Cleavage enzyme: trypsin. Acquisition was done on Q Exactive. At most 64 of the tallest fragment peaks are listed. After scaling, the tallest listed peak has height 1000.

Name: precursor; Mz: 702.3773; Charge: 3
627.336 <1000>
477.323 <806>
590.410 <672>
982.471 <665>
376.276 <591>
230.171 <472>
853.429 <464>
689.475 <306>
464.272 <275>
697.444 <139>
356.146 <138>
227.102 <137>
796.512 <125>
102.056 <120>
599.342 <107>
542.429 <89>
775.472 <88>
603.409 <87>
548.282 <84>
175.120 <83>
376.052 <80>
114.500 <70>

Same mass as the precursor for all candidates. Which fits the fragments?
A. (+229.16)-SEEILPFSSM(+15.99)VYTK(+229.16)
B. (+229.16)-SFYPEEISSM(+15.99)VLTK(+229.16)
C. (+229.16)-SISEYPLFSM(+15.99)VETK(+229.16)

(+229.16)-SFYPEEISSM(+15.99)VLTK(+229.16), candidate B.

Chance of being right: 0.99
Fragment ions: 102.056 = imm E | 227.102 = int. PE | 230.171 = whole tag | 356.146 = int. PEE | 376.276 = y1 | 464.272 = b2 | 477.323 = y2 | 590.410 = y3 | 599.342 = a3 | 627.336 = b3 | 689.475 = y4 | 853.429 = b5 | 982.471 = b6